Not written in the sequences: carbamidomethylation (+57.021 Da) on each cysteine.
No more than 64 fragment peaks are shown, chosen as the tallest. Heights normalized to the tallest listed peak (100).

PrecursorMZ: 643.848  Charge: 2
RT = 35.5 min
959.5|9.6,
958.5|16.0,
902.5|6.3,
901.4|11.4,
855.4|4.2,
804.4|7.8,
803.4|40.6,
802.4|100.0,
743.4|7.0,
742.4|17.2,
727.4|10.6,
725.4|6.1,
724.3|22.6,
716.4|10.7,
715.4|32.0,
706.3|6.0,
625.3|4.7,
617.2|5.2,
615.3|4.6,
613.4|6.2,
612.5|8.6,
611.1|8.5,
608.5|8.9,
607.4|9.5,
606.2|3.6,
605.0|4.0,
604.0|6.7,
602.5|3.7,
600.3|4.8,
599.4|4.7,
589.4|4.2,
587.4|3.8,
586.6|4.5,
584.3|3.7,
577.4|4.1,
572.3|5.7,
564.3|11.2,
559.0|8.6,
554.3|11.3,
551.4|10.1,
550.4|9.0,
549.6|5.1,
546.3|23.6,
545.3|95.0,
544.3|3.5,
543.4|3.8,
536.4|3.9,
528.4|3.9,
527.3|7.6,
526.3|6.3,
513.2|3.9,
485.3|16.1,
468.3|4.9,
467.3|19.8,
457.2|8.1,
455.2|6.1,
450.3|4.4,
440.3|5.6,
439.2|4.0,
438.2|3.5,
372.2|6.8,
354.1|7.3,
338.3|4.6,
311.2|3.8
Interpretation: IGSAGVSAVPMAAR - 99%
Peptide ends: one end was not made by the enzyme
Stretches of unproven order: I1-G2, S3-A4, A8-V9, P10-R14
Labelled peaks:
- 311.2: b4-18
- 457.2: a6
- 467.3: b6-18
- 468.3: b6-18 iso1
- 485.3: b6
- 527.3: y5-18
- 545.3: y5
- 546.3: y5 iso1
- 554.3: b7-18
- 559.0: y12(2+)
- 572.3: b7
- 615.3: a8
- 625.3: b8-18
- 715.4: y7
- 716.4: y7 iso1
- 724.3: b9-18
- 725.4: b9-18 iso1
- 742.4: b9
- 743.4: b9 iso1
- 802.4: y8
- 803.4: y8 iso1
- 901.4: y9
- 902.5: y9 iso1
- 958.5: y10
- 959.5: y10 iso1

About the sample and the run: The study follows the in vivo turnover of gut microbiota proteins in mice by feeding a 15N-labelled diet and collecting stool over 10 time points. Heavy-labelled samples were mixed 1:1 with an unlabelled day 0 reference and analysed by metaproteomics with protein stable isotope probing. The sample: organism: Mus musculus gut microbiota; material: stool; treatment: 15N-labelled diet; mixture: labelled sample plus unlabelled day 0 reference. Digested with trypsin. Instrument used: LTQ Orbitrap Elite. Fragmentation used: CID. Fragment m/z values are accurate only to about 0.5.